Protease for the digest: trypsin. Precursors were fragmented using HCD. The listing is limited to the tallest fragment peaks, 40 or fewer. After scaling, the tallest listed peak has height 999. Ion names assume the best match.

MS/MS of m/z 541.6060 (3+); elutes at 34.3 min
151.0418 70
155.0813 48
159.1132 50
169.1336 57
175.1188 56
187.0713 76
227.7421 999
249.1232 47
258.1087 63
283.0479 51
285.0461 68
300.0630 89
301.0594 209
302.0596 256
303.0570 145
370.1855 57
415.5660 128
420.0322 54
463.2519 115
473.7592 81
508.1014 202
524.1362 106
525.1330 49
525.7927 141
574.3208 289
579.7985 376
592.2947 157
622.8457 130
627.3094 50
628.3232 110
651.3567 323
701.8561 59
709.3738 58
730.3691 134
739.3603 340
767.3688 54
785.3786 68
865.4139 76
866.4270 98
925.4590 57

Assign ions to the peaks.
* 739.36 = y(7)
* 592.29 = y(6)
* 463.25 = y(5)
* 866.43 = b(10)-H2O
* 187.07 = b(2)
* 785.38 = b(9)
* 258.11 = b(3)
* 925.46 = y(9)
* 370.19 = y(7)^2
* 767.37 = b(9)-H2O
* 627.31 = b(7)

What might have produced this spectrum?
ADALQAGASVFESSAAK [secure]